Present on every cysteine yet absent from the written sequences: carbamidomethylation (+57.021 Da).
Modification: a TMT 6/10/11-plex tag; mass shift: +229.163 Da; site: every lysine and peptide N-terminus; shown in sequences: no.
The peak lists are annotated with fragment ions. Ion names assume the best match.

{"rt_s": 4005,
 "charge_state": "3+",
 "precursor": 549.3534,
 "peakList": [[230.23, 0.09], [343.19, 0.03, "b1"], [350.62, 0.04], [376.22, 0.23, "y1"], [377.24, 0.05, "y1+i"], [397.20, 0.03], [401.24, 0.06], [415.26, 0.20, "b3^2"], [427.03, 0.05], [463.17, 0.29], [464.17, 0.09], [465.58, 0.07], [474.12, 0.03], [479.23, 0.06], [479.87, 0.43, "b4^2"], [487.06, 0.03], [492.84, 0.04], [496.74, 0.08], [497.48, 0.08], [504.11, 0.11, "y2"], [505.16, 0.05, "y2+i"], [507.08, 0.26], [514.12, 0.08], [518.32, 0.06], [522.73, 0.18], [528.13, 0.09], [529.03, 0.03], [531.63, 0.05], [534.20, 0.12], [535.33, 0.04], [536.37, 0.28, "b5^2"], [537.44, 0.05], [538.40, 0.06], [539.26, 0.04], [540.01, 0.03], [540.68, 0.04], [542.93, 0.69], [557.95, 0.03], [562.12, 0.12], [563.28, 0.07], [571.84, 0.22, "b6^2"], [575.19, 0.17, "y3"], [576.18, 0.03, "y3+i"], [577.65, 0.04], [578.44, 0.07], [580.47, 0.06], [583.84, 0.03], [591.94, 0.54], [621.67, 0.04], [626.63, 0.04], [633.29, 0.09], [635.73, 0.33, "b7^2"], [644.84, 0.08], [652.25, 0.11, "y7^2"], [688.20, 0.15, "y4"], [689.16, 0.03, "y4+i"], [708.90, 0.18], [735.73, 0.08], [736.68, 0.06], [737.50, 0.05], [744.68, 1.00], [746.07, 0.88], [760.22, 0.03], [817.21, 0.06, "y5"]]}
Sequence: LKEELAQK - secure, 99%
Modified residues: only the fixed ones | Chemical formula: C66[13C]12H135N14[15N]3O20 | Backbone bonds with an ion: 6 of 7 | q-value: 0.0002 | Measured neutral mass: 1645.038 Da | Order not shown by the fragments: K2-E3

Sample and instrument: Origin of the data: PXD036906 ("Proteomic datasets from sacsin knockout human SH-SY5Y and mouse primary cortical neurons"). Species: Mus musculus. Peptides were generated by digestion with trypsin. Fragmentation method: CID. The fragment scans are low resolution (about ±0.5 m/z).